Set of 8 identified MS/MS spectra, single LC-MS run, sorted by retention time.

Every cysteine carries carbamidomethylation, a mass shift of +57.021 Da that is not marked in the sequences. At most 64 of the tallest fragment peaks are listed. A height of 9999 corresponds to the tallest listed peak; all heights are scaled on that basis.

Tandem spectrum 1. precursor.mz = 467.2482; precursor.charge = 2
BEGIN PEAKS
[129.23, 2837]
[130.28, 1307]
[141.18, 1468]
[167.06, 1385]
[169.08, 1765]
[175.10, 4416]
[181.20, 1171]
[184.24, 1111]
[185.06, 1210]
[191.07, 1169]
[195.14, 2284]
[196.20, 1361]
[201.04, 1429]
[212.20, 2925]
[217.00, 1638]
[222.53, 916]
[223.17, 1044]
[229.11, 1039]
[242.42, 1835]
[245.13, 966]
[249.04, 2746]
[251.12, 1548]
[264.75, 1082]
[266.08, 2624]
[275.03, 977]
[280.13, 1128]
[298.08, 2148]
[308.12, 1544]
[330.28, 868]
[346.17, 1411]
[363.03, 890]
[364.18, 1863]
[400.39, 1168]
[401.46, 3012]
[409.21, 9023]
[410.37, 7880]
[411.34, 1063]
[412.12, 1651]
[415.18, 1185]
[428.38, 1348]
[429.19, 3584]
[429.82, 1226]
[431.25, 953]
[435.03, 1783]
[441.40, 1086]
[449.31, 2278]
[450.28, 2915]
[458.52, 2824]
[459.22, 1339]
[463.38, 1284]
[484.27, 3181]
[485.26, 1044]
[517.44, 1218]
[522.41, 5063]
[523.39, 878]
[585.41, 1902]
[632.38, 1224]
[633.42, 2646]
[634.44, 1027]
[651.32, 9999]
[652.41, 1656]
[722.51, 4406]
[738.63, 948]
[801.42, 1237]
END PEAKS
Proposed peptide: NPAELPHR (prob. 99%)
Modified residues: none
Calculated mass: 932.4828 Da
Cleavages seen: 5 of 7
Assigned peaks:
- 175.10: y1
- 409.21: y3
- 522.41: y4
- 651.32: y5
- 722.51: y6
- 212.20: b2
- 412.12: b4
- 195.14: b2-NH3
- 266.08: b3-NH3
- 184.24: a2
- 458.52: precursor-H2O++
- 523.39: y4 M+1
- 652.41: y5 M+1

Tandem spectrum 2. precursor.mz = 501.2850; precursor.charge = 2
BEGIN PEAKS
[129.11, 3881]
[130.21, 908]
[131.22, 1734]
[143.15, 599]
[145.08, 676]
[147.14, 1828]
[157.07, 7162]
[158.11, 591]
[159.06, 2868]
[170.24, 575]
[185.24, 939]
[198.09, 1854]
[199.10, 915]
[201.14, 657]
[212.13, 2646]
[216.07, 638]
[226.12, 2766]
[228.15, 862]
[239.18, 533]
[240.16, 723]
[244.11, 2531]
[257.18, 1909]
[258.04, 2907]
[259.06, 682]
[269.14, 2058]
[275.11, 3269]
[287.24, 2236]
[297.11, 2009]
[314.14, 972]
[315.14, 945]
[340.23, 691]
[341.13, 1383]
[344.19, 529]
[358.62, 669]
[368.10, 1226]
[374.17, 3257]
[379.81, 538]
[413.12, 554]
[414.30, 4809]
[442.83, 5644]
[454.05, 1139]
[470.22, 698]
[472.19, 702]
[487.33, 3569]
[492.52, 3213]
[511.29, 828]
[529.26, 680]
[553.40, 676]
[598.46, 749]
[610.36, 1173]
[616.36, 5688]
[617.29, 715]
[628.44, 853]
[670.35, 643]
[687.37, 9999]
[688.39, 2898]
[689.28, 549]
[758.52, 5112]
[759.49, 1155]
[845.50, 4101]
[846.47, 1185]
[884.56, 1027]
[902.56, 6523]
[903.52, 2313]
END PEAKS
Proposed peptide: VGSAAELVQK (prob. 99%)
Modified residues: none
Calculated mass: 1000.5553 Da
Cleavages seen: 9 of 9
Assigned peaks:
- 147.14: y1
- 275.11: y2
- 374.17: y3
- 487.33: y4
- 616.36: y5
- 687.37: y6
- 344.19: y6++
- 758.52: y7
- 379.81: y7++
- 845.50: y8
- 902.56: y9
- 157.07: b2
- 244.11: b3
- 315.14: b4
- 628.44: b7
- 257.18: y2-H2O
- 470.22: y4-NH3
- 598.46: y5-H2O
- 670.35: y6-NH3
- 226.12: b3-H2O
- 297.11: b4-H2O
- 368.10: b5-H2O
- 610.36: b7-H2O
- 129.11: a2
- 216.07: a3
- 287.24: a4
- 492.52: precursor-H2O++
- 617.29: y5 M+1
- 688.39: y6 M+1
- 759.49: y7 M+1
- 846.47: y8 M+1
- 903.52: y9 M+1

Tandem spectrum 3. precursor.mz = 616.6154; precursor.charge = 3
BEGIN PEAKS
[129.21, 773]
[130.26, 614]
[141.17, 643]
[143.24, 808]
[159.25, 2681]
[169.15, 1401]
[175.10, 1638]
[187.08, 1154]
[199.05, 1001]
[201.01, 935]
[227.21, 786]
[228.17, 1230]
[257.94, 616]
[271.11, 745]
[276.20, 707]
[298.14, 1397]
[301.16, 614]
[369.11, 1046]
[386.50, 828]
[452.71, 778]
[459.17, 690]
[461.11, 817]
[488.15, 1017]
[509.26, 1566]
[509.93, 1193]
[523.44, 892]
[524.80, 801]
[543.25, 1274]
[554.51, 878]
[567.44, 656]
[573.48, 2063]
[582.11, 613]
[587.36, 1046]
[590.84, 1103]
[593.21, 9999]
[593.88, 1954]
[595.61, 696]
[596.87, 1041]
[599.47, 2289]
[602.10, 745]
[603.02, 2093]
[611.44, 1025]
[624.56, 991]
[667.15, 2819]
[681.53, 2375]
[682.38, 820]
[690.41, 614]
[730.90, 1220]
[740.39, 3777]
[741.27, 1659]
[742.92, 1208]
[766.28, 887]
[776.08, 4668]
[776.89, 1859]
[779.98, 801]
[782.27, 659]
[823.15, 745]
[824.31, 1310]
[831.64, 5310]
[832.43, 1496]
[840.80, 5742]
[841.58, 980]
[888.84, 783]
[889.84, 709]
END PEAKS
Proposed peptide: SVNWNSDEGTRYTYR (prob. 99%)
Modified residues: none
Calculated mass: 1846.8234 Da
Cleavages seen: 7 of 14
Organism: Methylorubrum extorquens
Assigned peaks:
- 175.10: y1
- 602.10: y4
- 523.44: y8++
- 624.56: y10++
- 681.53: y11++
- 831.64: y13++
- 187.08: b2
- 301.16: b3
- 740.39: y5-H2O
- 169.15: b2-H2O
- 741.27: y5-H2O M+1

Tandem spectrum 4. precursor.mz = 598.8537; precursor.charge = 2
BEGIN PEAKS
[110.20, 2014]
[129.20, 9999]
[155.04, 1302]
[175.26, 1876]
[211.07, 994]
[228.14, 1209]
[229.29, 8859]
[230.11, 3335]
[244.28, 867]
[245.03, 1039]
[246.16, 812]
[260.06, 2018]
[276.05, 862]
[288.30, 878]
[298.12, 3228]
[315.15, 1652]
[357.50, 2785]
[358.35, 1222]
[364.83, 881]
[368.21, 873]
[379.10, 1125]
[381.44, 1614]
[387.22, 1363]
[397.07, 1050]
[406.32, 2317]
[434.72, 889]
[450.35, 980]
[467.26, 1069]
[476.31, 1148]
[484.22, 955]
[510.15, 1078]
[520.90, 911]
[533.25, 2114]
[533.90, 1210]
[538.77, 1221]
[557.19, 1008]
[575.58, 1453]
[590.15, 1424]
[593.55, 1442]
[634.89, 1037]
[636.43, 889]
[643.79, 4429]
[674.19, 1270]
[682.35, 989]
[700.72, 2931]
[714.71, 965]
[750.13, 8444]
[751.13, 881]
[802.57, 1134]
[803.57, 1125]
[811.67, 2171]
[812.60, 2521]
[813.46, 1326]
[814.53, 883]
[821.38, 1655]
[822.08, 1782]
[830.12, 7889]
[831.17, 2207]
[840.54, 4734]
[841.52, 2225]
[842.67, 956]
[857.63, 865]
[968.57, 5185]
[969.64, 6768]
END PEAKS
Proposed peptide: RAEIEAGLKPL (prob. 90%)
Modified residues: none
Calculated mass: 1195.6925 Da
Cleavages seen: 3 of 10
Assigned peaks:
- 229.29: y2
- 969.64: y9
- 520.90: y10++
- 228.14: b2
- 968.57: b9
- 129.20: a1
- 211.07: b2-NH3 or y2-H2O
- 357.50: y3 or b3
- 840.54: y8 or b8
- 590.15: precursor-H2O++

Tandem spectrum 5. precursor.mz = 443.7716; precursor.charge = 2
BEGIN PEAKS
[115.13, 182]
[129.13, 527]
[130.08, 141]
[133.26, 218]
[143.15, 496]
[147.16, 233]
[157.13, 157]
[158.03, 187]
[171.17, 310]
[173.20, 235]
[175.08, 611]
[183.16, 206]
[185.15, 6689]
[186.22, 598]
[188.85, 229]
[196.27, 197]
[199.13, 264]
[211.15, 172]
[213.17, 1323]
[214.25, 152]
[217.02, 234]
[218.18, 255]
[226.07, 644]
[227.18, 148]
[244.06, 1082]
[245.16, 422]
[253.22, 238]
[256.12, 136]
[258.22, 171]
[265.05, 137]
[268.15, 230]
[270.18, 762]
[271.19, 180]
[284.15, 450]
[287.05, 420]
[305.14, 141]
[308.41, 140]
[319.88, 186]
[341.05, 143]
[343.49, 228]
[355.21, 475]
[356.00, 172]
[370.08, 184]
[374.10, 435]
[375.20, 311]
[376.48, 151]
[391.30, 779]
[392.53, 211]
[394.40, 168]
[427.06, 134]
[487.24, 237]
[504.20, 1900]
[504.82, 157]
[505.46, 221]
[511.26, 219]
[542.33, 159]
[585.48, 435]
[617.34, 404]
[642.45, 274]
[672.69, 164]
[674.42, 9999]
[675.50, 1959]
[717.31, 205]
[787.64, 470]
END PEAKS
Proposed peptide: VIGILSER (prob. 99%)
Modified residues: none
Calculated mass: 885.5284 Da
Cleavages seen: 5 of 7
Assigned peaks:
- 175.08: y1
- 391.30: y3
- 504.20: y4
- 617.34: y5
- 674.42: y6
- 213.17: b2
- 270.18: b3
- 287.05: y2-NH3
- 374.10: y3-NH3
- 487.24: y4-NH3
- 185.15: a2
- 244.06: y4-H2O++ or y4-NH3++
- 675.50: y6 M+1

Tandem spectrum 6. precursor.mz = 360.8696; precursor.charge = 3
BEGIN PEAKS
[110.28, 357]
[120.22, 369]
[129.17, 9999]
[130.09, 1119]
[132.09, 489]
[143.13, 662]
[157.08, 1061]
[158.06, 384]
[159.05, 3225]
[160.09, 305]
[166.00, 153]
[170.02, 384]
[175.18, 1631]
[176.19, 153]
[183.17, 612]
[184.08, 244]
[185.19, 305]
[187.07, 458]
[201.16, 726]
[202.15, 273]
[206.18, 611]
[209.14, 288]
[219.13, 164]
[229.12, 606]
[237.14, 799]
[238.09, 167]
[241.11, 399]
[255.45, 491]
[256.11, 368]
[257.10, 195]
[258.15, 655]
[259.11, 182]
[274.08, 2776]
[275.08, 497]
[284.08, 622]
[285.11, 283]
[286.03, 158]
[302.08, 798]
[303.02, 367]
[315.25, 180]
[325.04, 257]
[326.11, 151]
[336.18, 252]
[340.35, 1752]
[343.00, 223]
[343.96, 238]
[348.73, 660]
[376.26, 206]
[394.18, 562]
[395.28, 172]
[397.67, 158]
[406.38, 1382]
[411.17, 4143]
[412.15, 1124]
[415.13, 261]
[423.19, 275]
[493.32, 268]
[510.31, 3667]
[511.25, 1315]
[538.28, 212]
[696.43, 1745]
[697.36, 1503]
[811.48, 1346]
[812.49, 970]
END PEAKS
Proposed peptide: GVIDWVHVR (prob. 99%)
Modified residues: none
Calculated mass: 1079.5876 Da
Cleavages seen: 7 of 8
Organism: Methylorubrum extorquens
Assigned peaks:
- 175.18: y1
- 274.08: y2
- 411.17: y3
- 510.31: y4
- 696.43: y5
- 348.73: y5++
- 811.48: y6
- 406.38: y6++
- 157.08: b2
- 394.18: y3-NH3
- 129.17: a2
- 159.05: immonium W
- 395.28: y3-NH3 M+1
- 412.15: y3 M+1
- 511.25: y4 M+1

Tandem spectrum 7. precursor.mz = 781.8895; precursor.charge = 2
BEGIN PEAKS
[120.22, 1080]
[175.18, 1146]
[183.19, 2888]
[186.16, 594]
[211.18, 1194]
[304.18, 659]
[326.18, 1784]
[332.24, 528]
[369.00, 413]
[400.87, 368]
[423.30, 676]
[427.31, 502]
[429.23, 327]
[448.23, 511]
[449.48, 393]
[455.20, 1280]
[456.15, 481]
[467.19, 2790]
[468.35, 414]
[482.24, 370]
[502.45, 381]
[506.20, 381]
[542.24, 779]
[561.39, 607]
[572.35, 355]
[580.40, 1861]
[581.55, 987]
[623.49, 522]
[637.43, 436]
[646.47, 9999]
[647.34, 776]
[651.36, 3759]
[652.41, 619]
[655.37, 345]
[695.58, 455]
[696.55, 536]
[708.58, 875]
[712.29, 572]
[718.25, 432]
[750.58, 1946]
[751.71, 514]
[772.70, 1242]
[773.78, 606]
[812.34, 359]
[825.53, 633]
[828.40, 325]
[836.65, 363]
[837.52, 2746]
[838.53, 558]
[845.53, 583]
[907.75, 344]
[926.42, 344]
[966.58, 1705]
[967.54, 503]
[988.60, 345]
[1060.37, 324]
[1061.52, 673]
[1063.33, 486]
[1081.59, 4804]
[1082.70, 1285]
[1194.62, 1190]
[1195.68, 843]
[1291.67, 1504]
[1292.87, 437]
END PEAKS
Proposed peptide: GDVPLDESVAIYER (prob. 99%)
Modified residues: none
Calculated mass: 1561.7624 Da
Cleavages seen: 11 of 13
Organism: Methylorubrum extorquens
Assigned peaks:
- 175.18: y1
- 304.18: y2
- 467.19: y3
- 580.40: y4
- 651.36: y5
- 750.58: y6
- 837.52: y7
- 966.58: y8
- 1081.59: y9
- 1194.62: y10
- 1291.67: y11
- 646.47: y11++
- 482.24: b5
- 772.70: precursor-H2O++
- 468.35: y3 M+1
- 652.41: y5 M+1
- 751.71: y6 M+1
- 838.53: y7 M+1
- 967.54: y8 M+1
- 1082.70: y9 M+1
- 1195.68: y10 M+1
- 1292.87: y11 M+1

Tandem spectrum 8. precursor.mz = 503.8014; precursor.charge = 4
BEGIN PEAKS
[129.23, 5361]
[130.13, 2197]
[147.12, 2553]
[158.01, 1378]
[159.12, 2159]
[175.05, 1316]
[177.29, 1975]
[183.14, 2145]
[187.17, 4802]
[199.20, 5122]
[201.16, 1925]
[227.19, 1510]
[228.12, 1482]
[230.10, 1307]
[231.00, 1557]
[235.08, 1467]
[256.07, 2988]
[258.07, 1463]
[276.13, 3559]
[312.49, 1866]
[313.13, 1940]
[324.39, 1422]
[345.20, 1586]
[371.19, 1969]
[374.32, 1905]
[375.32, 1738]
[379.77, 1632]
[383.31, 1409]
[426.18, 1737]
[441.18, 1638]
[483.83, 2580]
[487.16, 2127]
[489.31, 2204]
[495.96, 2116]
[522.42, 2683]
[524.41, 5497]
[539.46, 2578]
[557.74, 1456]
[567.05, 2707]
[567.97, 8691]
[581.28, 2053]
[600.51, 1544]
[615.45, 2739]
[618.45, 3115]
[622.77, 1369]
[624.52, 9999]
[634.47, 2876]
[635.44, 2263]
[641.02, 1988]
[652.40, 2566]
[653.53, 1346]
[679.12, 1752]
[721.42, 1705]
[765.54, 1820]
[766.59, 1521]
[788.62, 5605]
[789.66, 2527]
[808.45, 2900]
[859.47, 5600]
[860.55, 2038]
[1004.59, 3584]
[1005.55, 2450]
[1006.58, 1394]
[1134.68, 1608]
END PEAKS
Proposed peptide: VKTPILILSGMAGIEDKVK (prob. 99%)
Modified residues: none
Calculated mass: 2011.1751 Da
Cleavages seen: 13 of 18
Assigned peaks:
- 147.12: y1
- 374.32: y3
- 489.31: y4
- 618.45: y5
- 788.62: y7
- 859.47: y8
- 495.96: y9++
- 524.41: y10++
- 1134.68: y11
- 567.97: y11++
- 624.52: y12++
- 426.18: b4
- 539.46: b5
- 652.40: b6
- 765.54: b7
- 383.31: b7++
- 615.45: y12-H2O++
- 634.47: b6-H2O
- 653.53: b6 M+1
- 789.66: y7 M+1
- 860.55: y8 M+1

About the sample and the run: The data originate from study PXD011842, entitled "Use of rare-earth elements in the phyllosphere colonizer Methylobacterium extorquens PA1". The specimen is from Methylorubrum extorquens PA1. Experimental condition: strain: PA1; material: bacterial cells. The enzyme used for digestion was trypsin. Mass spectrometer Orbitrap Fusion, fragmentation HCD. Fragments were measured at unit resolution, so match them within 0.5 m/z.